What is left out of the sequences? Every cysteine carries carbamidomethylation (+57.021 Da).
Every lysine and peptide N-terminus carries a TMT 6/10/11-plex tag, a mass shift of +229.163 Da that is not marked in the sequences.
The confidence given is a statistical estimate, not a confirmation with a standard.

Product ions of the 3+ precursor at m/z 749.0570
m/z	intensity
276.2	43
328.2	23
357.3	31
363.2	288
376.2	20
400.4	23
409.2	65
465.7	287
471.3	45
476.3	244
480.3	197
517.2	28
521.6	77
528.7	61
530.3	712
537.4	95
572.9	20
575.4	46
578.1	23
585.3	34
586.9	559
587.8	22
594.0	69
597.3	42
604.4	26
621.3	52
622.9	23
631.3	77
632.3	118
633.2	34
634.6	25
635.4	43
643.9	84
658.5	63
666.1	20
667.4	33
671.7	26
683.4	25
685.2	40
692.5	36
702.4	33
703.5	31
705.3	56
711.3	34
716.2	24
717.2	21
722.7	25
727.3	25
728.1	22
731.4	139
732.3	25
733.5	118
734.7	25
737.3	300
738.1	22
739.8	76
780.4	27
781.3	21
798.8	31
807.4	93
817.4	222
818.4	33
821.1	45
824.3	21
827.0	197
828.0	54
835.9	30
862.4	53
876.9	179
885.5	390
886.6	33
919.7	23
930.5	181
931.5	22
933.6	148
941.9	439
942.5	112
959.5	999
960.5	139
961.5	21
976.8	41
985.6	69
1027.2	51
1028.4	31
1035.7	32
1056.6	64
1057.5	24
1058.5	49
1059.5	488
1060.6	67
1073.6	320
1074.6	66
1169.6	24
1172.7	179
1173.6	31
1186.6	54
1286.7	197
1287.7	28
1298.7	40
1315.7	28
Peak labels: 959.5 (y9+); 530.3 (b7++); 586.9 (b8++); 1059.5 (b7+); 941.9 (b15++); 885.5 (b14++); 1073.6 (y10+); 363.2 (y3+); 465.7 (b6++); 476.3 (y4+); 817.4 (b5+); 480.3 (y9++); 827.0 (b13-H2O++); 1286.7 (b9+); 930.5 (b6+); 876.9 (b14-H2O++ or b14-NH3++); 1172.7 (b8+); 960.5 (y9+ isotope); 632.3 (y6+); 733.5 (y7+); 537.4 (y10++); 807.4 (b12++); 643.9 (b9++); 631.3 (b4+); 594.0 (y11++); 1060.6 (b7+ isotope); 1074.6 (y10+ isotope); 658.5 (y12++); 1186.6 (y11+); 862.4 (y8+); 575.4 (y5+); 276.2 (y2+); 633.2 (y6+ isotope); 818.4 (b5+ isotope); 1173.6 (b8+ isotope); 1287.7 (b9+ isotope); 1315.7 (y12+); 931.5 (b6+ isotope)
Top hit: DTANWLEINPETGVISTR - firm
Molecular formula: C95[13C]4H158N25[15N]O33 | Precursor mass error: -4.3 ppm | Explained intensity: 73% | Backbone bonds with an ion: 13 of 17 | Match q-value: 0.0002 | From protein: Cadherin-1 (Cdh1, Q9R0T4) | Precursor neutral mass: 2244.149 Da

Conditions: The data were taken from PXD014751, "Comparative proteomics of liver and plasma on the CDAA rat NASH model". Organism: Rattus norvegicus. The sample: strain: Han Wistar (RjHan:WI); time: 12 weeks on diet; diet: CDAA and CSAA animals mixed in one TMT plex. Proteins were subjected to digestion with trypsin. MS/MS on Orbitrap Fusion Lumos, fragmentation by CID. Expect fragment mass errors of up to 0.5 m/z.